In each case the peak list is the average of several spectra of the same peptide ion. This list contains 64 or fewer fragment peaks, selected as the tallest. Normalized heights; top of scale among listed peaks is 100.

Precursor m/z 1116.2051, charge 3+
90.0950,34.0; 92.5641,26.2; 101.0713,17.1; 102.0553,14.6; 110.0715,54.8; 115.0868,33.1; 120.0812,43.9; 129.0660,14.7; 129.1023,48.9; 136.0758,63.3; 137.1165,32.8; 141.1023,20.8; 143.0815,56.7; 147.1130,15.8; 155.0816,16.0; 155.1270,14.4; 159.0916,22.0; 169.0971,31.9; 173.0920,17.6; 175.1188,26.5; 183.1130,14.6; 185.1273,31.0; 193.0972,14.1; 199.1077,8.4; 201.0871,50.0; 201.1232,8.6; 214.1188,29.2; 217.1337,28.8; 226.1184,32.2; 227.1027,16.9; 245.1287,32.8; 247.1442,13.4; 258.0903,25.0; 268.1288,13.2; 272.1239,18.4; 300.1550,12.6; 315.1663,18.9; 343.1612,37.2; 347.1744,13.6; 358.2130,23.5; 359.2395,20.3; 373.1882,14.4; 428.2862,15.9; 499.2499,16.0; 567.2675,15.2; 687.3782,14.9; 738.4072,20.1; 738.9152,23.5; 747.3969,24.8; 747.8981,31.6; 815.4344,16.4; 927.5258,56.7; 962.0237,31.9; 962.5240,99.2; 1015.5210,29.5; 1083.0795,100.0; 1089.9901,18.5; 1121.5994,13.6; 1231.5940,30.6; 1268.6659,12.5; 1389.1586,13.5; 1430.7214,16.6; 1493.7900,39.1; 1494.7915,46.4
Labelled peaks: 101.0713 = imm Q, 102.0553 = imm E, 110.0715 = imm H, 115.0868 = a2, 120.0812 = imm F, 136.0758 = imm Y, 143.0815 = b2, 175.1188 = y1, 214.1188 = b3, 226.1184 = int GAP, 272.1239 = int AAE, 300.1550 = int AEV, 315.1663 = a4, 343.1612 = b4, 358.2130 = int PFI, 359.2395 = y3, 373.1882 = int GAPF, 499.2499 = b6, 687.3782 = y6, 815.4344 = y7, 1015.5210 = y9, 1231.5940 = y11, 1389.1586 = y25²⁺, 1430.7214 = y13
Match: AAAEVGAPFIEIHTGCYADAKTDAEQAQELAR
Match probability: 90%
PTMs: none
Chemical formula: C144H224N40O50S
Theoretical neutral mass: 3345.5936 Da
Intensity explained: 37%
Protein match: Pyridoxine 5'-phosphate synthase (pdxJ, P0A794)
Protein's organism: Escherichia coli
Residues whose order the peaks leave open: V5-G6, P8-D19, A20-K21, T22-D23, A24-E25, A27-E29, L30-A31

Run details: Material from Escherichia coli was analysed. The method of fragmentation was HCD.